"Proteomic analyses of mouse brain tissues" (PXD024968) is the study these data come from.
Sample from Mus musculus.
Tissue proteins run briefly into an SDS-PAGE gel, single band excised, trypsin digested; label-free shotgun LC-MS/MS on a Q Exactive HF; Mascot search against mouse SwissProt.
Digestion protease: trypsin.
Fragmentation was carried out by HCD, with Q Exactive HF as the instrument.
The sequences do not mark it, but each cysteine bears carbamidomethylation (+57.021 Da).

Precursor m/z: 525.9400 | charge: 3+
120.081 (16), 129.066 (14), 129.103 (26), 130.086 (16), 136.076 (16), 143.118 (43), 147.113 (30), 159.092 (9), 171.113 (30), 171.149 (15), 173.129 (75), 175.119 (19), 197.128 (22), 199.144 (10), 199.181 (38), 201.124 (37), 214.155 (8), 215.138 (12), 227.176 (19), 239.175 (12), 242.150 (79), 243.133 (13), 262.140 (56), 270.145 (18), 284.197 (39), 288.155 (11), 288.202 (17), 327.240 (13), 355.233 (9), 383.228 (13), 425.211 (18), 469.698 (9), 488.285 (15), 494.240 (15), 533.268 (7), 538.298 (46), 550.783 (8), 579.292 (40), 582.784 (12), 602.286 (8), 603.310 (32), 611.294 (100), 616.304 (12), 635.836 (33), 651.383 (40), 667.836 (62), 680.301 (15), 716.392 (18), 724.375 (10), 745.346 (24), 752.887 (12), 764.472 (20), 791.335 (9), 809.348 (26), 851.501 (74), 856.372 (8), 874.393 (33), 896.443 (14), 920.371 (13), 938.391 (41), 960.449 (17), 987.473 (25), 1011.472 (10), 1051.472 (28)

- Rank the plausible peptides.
  AGLLGLLEEM(+15.99)RDDK (very strong)

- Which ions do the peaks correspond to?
  y1 147.113, y2 262.140, y4 533.268, y5 680.301, y6 809.348, y7 938.391, y7(2+) 469.698, y8 1051.472, y9(2+) 582.784, y10(2+) 611.294, y11(2+) 667.836, y12(2+) 724.375, y13(2+) 752.887, b2 129.066, b3 242.150, b4 355.233, y1-18 129.103, y1-17 130.086, y5-64 616.304, y6-64 745.346, y6-18 791.335, y7-64 874.393, y7-18 920.371, y8-64 987.473, y9-64(2+) 550.783, y10-64(2+) 579.292, y10-18(2+) 602.286, y11-64(2+) 635.836, a3 214.155, a4 327.240, internal GLL 284.197
Likely co-fragmented peptide: SLSLILYSR (2+, m/z 526.31): y1 175.119, b2 201.124, b3 288.155, y4 538.298, y5 651.383, y6 764.472, y7 851.501